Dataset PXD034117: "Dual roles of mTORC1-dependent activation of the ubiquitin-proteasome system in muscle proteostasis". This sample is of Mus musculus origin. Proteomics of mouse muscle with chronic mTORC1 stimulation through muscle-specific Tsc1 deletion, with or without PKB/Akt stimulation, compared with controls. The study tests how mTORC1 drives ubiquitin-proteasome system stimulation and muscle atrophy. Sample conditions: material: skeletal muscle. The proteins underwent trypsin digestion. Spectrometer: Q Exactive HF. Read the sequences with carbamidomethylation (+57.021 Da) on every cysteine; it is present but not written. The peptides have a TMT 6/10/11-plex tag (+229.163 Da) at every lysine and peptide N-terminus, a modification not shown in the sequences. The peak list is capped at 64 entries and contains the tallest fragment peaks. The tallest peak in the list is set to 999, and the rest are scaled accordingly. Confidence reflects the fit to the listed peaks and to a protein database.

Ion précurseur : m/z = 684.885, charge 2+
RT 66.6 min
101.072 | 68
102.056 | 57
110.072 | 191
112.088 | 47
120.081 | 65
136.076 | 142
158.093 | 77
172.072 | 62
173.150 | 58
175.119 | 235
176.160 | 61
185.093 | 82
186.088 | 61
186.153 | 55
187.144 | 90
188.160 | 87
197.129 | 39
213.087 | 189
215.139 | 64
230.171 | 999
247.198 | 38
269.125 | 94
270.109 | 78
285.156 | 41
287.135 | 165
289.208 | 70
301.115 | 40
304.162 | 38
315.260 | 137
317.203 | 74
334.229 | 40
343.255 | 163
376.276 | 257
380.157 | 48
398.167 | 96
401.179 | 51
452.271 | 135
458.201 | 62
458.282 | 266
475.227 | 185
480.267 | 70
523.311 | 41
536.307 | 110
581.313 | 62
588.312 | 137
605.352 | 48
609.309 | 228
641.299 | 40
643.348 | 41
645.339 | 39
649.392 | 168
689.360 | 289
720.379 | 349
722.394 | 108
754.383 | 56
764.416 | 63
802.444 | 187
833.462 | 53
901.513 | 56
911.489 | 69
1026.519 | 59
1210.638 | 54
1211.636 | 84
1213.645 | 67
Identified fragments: immonium F (120.081), cleaved tag (230.171), a1 (315.260), b1 (343.255), y1 (376.276), b2 (458.282), y2 (536.307), b3 (605.352), y3 (649.392), b4 (720.379), y4 (764.416), b5 (833.462), y5 (911.489), y6 (1026.519)
Shortlist:
1. IDFDICK, 40%
2. IDFIDCK, 35%
Two adjacent residues could be the other way round.
Observed mass: 1367.755 Da